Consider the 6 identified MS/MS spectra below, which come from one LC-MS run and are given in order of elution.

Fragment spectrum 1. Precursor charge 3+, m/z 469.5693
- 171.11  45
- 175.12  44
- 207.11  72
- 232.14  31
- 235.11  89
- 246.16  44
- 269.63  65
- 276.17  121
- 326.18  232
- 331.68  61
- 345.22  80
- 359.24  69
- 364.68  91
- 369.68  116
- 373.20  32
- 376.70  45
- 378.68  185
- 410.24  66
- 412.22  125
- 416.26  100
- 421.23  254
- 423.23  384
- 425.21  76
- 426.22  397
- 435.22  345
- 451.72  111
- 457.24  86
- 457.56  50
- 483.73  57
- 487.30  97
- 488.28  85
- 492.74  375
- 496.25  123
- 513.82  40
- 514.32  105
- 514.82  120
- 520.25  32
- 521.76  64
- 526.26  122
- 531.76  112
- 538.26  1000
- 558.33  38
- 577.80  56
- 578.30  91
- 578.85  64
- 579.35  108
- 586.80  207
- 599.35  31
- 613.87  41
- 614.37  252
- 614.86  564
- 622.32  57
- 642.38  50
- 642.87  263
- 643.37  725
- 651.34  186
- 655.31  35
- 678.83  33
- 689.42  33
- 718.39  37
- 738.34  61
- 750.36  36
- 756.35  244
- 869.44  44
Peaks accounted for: 175.12 [y1], 276.17 [y2], 423.23 [y3], 538.26 [y4], 269.63 [y4²⁺], 651.34 [y5], 326.18 [y5²⁺], 376.70 [y6²⁺], 586.80 [y9²⁺], 622.32 [y10²⁺], 235.11 [b2], 655.31 [b5], 756.35 [b6], 378.68 [b6²⁺], 869.44 [b7], 435.22 [b7²⁺], 492.74 [b8²⁺], 520.25 [y4-H2O], 577.80 [y9-H2O²⁺], 738.34 [b6-H2O], 369.68 [b6-H2O²⁺], 426.22 [b7-H2O²⁺], 483.73 [b8-H2O²⁺], 207.11 [a2]
Best candidate: YAKEYTLDFTR [0.99]
Formula: C65H95N15O20

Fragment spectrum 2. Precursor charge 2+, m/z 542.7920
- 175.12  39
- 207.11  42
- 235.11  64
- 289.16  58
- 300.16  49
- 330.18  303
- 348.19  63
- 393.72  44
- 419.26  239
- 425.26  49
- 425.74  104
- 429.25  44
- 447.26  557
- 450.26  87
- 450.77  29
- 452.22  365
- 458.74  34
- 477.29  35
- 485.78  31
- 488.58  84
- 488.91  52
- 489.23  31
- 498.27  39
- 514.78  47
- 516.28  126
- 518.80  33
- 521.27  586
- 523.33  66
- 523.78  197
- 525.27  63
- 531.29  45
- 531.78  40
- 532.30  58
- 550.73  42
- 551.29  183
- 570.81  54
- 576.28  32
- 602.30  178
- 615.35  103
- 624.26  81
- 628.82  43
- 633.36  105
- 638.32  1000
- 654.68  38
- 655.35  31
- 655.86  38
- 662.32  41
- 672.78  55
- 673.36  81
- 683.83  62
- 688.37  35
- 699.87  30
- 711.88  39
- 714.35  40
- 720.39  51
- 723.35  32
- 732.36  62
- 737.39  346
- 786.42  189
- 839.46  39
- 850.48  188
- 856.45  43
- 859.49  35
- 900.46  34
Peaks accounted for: 175.12 [y1], 289.16 [y2], 452.22 [y3], 551.29 [y4], 638.32 [y5], 737.39 [y6], 850.48 [y7], 425.74 [y7²⁺], 235.11 [b2], 348.19 [b3], 447.26 [b4], 633.36 [b6], 330.18 [b3-H2O], 429.25 [b4-H2O], 516.28 [b5-H2O], 615.35 [b6-H2O], 207.11 [a2], 419.26 [a4]
Best candidate: FSLVSVYNR [0.99]
Formula: C50H77N13O14

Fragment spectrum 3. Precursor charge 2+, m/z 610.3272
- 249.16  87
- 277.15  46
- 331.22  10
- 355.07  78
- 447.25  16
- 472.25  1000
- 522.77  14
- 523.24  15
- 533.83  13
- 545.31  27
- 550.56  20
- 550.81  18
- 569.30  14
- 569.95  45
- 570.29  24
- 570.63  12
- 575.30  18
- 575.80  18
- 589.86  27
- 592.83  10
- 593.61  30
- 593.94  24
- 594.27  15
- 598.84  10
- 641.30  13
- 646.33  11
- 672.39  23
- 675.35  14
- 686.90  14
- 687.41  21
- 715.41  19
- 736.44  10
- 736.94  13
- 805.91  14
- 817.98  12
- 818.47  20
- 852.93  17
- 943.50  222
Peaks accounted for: 545.31 [y4], 715.41 [y6], 943.50 [y8], 472.25 [y8²⁺], 277.15 [b2], 675.35 [b6], 249.16 [a2]
Best candidate: YIPMGILQER [0.85]; else something unlisted [0.15]
Formula: C55H90N14O15S

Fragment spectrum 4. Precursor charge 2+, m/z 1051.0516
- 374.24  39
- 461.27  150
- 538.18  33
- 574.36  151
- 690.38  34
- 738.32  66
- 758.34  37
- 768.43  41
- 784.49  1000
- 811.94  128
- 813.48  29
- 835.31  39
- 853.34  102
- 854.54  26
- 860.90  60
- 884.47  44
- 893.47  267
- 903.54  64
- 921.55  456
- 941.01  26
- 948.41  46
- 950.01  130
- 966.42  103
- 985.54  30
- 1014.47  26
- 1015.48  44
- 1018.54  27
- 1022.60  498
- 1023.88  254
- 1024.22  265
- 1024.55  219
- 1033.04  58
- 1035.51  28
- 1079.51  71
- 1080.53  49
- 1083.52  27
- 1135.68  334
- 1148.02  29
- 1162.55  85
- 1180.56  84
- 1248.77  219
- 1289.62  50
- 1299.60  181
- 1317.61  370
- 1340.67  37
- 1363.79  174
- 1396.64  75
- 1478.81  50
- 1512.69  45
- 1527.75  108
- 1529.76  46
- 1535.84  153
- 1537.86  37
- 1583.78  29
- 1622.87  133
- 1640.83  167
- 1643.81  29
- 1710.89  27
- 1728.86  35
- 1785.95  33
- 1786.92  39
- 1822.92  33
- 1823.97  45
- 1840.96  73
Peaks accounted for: 374.24 [y4], 461.27 [y5], 574.36 [y6], 784.49 [y8], 921.55 [y9], 1022.60 [y10], 1135.68 [y11], 1248.77 [y12], 1363.79 [y13], 1478.81 [y14], 1535.84 [y15], 768.43 [y15²⁺], 1622.87 [y16], 811.94 [y16²⁺], 1785.95 [y17], 893.47 [y17²⁺], 950.01 [y18²⁺], 985.54 [y19²⁺], 738.32 [b7], 853.34 [b8], 966.42 [b9], 1079.51 [b10], 1180.56 [b11], 1317.61 [b12], 1527.75 [b14], 1640.83 [b15], 1840.96 [b17], 903.54 [y9-H2O], 884.47 [y17-H2O²⁺], 941.01 [y18-H2O²⁺], 948.41 [b9-H2O], 1162.55 [b11-H2O], 1299.60 [b12-H2O], 1396.64 [b13-H2O], 1822.92 [b17-H2O], 1289.62 [a12]
Best candidate: MAIYSGDDLLTHPILSIGGK [0.99]
Formula: C94H153N23O29S

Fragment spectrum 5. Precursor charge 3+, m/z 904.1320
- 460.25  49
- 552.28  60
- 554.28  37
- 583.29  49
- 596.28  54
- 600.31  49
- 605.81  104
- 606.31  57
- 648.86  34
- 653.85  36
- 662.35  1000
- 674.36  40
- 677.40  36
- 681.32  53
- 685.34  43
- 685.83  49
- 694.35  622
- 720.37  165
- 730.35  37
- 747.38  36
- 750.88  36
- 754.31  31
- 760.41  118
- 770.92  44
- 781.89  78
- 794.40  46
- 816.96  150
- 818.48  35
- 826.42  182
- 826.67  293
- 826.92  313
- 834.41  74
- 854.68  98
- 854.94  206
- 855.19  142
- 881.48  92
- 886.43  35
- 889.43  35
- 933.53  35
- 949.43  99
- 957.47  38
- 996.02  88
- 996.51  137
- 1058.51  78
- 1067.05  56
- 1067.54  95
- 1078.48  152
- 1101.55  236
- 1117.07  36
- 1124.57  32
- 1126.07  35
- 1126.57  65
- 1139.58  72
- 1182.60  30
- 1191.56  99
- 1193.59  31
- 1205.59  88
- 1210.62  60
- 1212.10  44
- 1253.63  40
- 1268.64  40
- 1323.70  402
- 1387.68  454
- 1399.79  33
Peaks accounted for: 460.25 [y4], 720.37 [y6], 834.41 [y7], 949.43 [y8], 1078.48 [y9], 1191.56 [y10], 596.28 [y10²⁺], 1387.68 [y12], 694.35 [y12²⁺], 750.88 [y13²⁺], 889.43 [y15²⁺], 677.40 [b6], 1210.62 [b10], 605.81 [b10²⁺], 1323.70 [b11], 662.35 [b11²⁺], 760.41 [b13²⁺], 816.96 [b14²⁺], 881.48 [b15²⁺], 996.02 [b17²⁺], 1126.07 [b19²⁺], 1212.10 [b21²⁺], 1268.64 [b22²⁺], 685.34 [y12-H2O²⁺], 685.83 [y12-NH3²⁺], 1193.59 [b10-NH3], 653.85 [b11-NH3²⁺], 1117.07 [b19-H2O²⁺], 554.28 [int PVIED], 996.51 [b17²⁺ isotope], 1126.57 [b19²⁺ isotope]
Best candidate: HLLELAQQYNIPVIEDNPYGDLR [0.99]
Formula: C122H188N32O38

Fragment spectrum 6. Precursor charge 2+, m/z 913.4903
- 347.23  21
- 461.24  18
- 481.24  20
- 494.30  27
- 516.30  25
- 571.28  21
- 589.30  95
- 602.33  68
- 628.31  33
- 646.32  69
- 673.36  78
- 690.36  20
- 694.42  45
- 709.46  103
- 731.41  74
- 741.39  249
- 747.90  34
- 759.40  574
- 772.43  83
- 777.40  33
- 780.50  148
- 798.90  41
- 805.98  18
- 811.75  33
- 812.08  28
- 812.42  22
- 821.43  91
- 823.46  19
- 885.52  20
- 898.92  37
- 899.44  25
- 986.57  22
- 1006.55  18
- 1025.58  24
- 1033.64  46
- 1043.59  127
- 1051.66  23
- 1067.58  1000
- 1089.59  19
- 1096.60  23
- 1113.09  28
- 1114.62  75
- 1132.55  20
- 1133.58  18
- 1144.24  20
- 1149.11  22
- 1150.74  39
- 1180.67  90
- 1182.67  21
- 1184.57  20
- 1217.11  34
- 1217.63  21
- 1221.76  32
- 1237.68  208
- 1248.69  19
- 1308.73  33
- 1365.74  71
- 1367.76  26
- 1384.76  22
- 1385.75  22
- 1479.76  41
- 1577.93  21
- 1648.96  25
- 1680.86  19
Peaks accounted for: 347.23 [y3], 494.30 [y4], 694.42 [y6], 823.46 [y7], 1067.58 [y9], 1180.67 [y10], 1237.68 [y11], 1308.73 [y12], 1365.74 [y13], 747.90 [y14²⁺], 821.43 [y15²⁺], 461.24 [b4], 589.30 [b6], 646.32 [b7], 759.40 [b8], 1132.55 [b11], 1479.76 [b14], 812.42 [y15-H2O²⁺], 571.28 [b6-H2O], 628.31 [b7-H2O], 741.39 [b8-H2O], 731.41 [a8]
Best candidate: ALFEGAGLPFESLFSLK [0.99]
Formula: C88H132N18O24

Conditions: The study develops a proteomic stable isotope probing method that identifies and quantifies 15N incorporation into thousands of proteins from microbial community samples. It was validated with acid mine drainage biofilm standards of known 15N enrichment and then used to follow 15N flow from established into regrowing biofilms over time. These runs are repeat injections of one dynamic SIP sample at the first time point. Sample details: organism: acid mine drainage microbial community; material: biofilm; time: time point 0; setting: laboratory bioreactor, 40 °C, aerobic. The peptides result from digestion with trypsin. Fragment spectra were generated by CID and measured on LTQ Orbitrap Velos.